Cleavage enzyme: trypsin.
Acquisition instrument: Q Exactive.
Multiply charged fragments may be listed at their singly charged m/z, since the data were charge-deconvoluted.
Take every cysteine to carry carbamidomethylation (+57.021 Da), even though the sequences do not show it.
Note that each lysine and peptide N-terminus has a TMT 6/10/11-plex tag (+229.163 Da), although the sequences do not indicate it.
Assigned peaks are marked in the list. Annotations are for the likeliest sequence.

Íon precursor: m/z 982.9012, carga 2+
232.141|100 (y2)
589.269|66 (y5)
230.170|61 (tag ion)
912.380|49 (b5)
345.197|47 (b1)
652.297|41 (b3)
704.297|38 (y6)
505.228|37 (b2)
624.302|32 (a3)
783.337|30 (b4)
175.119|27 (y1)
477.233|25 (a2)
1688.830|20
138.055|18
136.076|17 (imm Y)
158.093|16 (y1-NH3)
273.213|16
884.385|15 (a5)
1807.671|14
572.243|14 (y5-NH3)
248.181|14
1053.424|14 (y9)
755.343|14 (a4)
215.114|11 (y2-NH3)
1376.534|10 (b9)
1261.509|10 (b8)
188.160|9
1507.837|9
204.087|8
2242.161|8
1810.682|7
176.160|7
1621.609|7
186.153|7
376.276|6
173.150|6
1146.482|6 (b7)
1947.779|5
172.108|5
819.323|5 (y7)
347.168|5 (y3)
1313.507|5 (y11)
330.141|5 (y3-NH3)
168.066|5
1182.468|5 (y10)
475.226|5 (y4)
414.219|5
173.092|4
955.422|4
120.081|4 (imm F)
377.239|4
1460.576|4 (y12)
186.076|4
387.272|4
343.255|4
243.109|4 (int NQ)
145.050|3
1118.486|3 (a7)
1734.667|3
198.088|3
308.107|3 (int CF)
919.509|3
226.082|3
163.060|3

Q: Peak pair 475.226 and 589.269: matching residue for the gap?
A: The two peaks differ by 114.043; this matches asparagine (N), residue mass 114.043.

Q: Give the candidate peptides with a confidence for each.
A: DCFMEAYDDNQDGR [99%]

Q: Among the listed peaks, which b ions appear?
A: b1, b2, b3, b4, b5, b7, b8 and b9.

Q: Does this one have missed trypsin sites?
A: Zero missed sites.